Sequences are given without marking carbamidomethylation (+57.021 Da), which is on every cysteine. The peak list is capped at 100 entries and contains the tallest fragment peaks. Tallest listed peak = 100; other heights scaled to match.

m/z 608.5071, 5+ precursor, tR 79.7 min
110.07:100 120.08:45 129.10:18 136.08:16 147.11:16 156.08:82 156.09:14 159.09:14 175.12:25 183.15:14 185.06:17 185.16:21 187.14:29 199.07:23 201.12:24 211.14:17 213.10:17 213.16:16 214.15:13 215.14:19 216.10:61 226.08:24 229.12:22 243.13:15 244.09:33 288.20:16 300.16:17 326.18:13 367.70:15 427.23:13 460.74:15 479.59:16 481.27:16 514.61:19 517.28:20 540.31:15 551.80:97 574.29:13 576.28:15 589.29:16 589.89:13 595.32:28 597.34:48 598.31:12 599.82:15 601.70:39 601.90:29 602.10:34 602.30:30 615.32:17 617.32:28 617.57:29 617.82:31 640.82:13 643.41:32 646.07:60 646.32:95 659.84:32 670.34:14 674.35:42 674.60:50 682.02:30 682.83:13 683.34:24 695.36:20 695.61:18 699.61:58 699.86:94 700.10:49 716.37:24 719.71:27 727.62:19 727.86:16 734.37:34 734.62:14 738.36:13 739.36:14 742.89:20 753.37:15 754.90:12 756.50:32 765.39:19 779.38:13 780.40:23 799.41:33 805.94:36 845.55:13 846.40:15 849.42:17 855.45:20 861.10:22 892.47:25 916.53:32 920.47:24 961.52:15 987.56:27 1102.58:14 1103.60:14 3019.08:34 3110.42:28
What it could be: {"NETLDATHLAEFHQIEGVIADHGLTLGH": "confident, 99%"}
Formula: C133H204N38O44; Precursor mass error: +3.2 ppm; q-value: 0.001; Source protein: Phenylalanine--tRNA ligase alpha subunit (Farsa, Q8C0C7); Protein positions: 359-386; Protein's organism: Mus musculus; Observed mass: 3037.499 Da
Annotated peaks: 110.07 [Imm-H], 120.08 [Imm-F], 156.08 [y1], 213.10 [y2], 216.10 [a2], 226.08 [b2-H2O], 244.09 [b2], 326.18 [y3], 367.70 [y7^2], 427.23 [y4], 460.74 [y9^2], 517.28 [y10^2], 540.31 [y5], 589.29 [b11-H2O^2], 595.32 [y12^2], 597.34 [y6], 615.32 [y17^3], 659.84 [y13^2], 682.02 [y19^3], 716.37 [y14^2], 719.71 [y20^3], 765.39 [y21^3], 780.40 [y15^2], 849.42 [y8], 861.10 [y24^3], 920.47 [y9]

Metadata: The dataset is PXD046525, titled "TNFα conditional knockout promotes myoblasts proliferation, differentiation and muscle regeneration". Organism of origin: Mus musculus. Experimental condition: material: primary myoblasts; genotype: floxed control (Tnf flox); time: 2 days differentiation; extract: nuclear protein fraction. For digestion, trypsin was used. The measurements used Orbitrap Exploris 480 as the mass spectrometer and HCD for fragmentation.